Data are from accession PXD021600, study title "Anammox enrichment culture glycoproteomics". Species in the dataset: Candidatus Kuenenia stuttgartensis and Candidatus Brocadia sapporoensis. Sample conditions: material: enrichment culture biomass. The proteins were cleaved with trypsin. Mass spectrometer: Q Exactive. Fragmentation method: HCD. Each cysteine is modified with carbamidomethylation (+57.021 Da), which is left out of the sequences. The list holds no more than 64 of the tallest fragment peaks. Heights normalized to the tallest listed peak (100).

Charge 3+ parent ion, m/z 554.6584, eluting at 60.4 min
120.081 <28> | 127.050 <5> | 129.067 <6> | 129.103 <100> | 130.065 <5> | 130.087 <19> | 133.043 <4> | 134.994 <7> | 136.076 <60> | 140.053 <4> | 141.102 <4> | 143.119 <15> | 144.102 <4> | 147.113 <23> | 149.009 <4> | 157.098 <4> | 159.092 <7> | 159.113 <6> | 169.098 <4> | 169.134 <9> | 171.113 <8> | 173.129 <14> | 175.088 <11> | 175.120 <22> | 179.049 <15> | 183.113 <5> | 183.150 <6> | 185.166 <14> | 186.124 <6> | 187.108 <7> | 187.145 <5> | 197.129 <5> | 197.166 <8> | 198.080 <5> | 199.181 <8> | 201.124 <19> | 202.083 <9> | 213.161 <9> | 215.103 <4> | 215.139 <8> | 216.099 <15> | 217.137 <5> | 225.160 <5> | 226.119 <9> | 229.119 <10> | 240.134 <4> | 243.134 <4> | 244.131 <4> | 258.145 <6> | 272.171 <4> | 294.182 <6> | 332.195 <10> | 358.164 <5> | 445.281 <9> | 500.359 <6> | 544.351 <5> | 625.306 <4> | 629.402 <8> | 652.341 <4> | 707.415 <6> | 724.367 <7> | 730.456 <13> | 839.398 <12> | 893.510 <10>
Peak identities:
147.113,y1
332.195,y3
445.281,y4
544.351,y5
707.415,y6
129.103,y1-H2O
130.087,y1-NH3
258.145,y2-NH3
225.160,b2-NH3
358.164,VEE internal
136.076,Y immonium
Candidates, best first:
* KIVEELDKYVIGQK: 90%
Mods: none | Calculated monoisotopic mass: 1660.9400 Da | Precursor error: +8.1 ppm | Explained intensity: 37% | Bond coverage: 5 of 13 | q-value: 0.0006 | From protein: ATP-dependent protease ATPase subunit HslU (hslU, Q1PX11) | Protein positions: 10-23 | Observed mass: 1660.953 Da | Order taken from the database: K1-K8, G12-Q13